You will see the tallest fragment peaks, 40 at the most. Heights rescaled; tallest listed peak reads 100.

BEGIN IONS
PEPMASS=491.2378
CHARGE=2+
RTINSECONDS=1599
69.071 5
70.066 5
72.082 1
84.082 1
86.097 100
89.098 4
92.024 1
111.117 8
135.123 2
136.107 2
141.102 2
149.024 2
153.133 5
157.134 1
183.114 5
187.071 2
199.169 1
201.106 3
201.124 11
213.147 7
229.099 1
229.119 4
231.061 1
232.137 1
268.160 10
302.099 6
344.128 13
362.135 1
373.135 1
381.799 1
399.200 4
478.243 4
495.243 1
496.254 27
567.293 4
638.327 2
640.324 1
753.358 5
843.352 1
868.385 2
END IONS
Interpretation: IDDAAPMDK[Label:13C(6)] - confident
Modified residues: a heavy SILAC label on K9; Monoisotopic mass: 980.4580 Da; Explained intensity: 82%; Bonds covered: 8 of 8; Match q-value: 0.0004; Source protein: Alcohol dehydrogenase 6A (class V) (Adh6a, E9Q5Z6); Neutral mass: 980.461 Da; Order taken from the database: none
Peak annotations: {"70.066": "imm. P", "86.097": "imm. L/I", "135.123": "y_1-H2O", "136.107": "y_1-NH3", "153.133": "y_1", "187.071": "int. DA", "201.106": "int. PM-CO", "201.124": "a_2", "229.099": "int. PM", "229.119": "b_2", "231.061": "int. DD", "268.160": "y_2", "302.099": "int. DDA", "344.128": "int. PMD", "373.135": "int. DDAA", "399.200": "y_3", "478.243": "y_4-H2O", "496.254": "y_4", "567.293": "y_5", "638.327": "y_6", "753.358": "y_7", "868.385": "y_8"}

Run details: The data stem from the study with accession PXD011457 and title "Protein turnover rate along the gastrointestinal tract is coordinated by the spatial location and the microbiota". Sample species: Mus musculus. For digestion, trypsin was used. The peptide ions were fragmented by HCD.